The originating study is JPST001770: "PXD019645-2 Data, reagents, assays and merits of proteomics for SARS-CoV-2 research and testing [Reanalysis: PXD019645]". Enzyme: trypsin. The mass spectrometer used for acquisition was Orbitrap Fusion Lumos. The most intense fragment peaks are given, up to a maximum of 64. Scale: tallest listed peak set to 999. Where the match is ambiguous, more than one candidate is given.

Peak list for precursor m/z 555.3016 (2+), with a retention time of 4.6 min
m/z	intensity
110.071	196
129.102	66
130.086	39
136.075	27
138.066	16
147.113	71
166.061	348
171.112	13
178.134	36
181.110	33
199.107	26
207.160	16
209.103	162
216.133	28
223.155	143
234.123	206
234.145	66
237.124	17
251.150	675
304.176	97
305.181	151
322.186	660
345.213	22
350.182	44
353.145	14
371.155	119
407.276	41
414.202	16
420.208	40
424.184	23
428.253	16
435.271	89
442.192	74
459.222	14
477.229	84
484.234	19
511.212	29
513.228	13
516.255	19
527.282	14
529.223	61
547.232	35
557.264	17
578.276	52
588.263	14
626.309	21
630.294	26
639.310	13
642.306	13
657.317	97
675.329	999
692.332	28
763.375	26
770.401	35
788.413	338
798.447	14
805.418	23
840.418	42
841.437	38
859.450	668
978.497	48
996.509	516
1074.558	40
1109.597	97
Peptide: IHALPTGDASK (confident)
Molecular formula: C48H80N14O16 | Theoretical neutral mass: 1108.5877 Da | Precursor error: +0.9 ppm | Order not fixed by the main ion series: none
Peak assignments: 110.071 [immonium H], 129.102 [y1-H2O], 130.086 [y1-NH3], 147.113 [y1], 171.112 [int(PT-CO)], 199.107 [int(PT)], 209.103 [int(HA)], 216.133 [y2-H2O], 223.155 [a2], 234.145 [y2], 251.150 [b2], 304.176 [b3-H2O], 305.181 [y3], 322.186 [b3], 371.155 [int(PTGD)], 407.276 [a4], 420.208 [y4], 435.271 [b4], 442.192 [int(PTGDA)], 459.222 [y5-H2O], 477.229 [y5], 529.223 [int(PTGDAS)], 578.276 [y6], 657.317 [y7-H2O], 675.329 [y7], 770.401 [y8-H2O], 788.413 [y8], 805.418 [b8], 841.437 [y9-H2O], 859.450 [y9], 978.497 [y10-H2O], 996.509 [y10], 1109.597 [precursor]